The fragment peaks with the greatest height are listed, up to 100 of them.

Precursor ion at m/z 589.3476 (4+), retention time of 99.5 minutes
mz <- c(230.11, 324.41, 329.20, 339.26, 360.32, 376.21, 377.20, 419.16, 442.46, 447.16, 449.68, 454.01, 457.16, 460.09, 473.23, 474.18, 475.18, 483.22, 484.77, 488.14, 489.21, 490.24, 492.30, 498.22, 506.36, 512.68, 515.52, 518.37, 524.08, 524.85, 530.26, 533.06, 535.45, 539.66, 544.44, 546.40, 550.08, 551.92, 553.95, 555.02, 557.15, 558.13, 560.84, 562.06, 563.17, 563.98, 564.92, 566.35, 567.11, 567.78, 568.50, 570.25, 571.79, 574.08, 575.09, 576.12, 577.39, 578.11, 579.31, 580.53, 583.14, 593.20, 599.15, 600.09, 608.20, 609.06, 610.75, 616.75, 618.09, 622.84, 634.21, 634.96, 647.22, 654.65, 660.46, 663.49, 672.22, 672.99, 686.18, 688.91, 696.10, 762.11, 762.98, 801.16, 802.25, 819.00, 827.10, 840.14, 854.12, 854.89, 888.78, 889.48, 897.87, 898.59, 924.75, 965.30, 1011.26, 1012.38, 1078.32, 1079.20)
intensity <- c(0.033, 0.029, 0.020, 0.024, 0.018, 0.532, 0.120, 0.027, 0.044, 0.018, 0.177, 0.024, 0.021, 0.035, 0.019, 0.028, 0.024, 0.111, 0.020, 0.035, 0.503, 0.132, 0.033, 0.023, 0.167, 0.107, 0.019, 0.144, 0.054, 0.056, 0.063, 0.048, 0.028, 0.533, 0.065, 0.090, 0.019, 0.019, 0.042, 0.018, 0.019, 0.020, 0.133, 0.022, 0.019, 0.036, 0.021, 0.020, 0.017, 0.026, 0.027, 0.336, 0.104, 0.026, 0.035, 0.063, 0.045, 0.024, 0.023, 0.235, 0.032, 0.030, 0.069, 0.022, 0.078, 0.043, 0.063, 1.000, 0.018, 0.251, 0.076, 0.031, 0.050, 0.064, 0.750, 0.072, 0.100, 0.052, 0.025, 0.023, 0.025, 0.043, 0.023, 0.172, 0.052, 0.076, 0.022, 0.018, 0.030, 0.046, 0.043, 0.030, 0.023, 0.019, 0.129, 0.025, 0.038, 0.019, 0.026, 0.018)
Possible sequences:
* [TMT6plex]-ILETDPLQQGQALASALK[TMT6plex] - 99%
Backbone bonds with an ion: 7 of 17; Organism: Mus musculus; Observed mass: 2353.361 Da; Stretches of unproven order: I1-D5, G10-A14, S15-A16
Peaks accounted for:
- 376.21: y1
- 377.20: y1 iso1
- 449.68: b6++
- 489.21: y2
- 490.24: y2 iso1
- 506.36: b7++
- 544.44: y9++
- 647.22: y4
- 672.22: y11++
- 801.16: b5
- 802.25: b5 iso1
- 924.75: b16-H2O++

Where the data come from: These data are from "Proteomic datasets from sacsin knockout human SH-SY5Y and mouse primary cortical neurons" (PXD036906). The sample derives from Mus musculus. Enzyme used for proteolysis: trypsin. The technique used to fragment the peptides was CID. Fragment masses are of low resolution, good to about 0.5 m/z.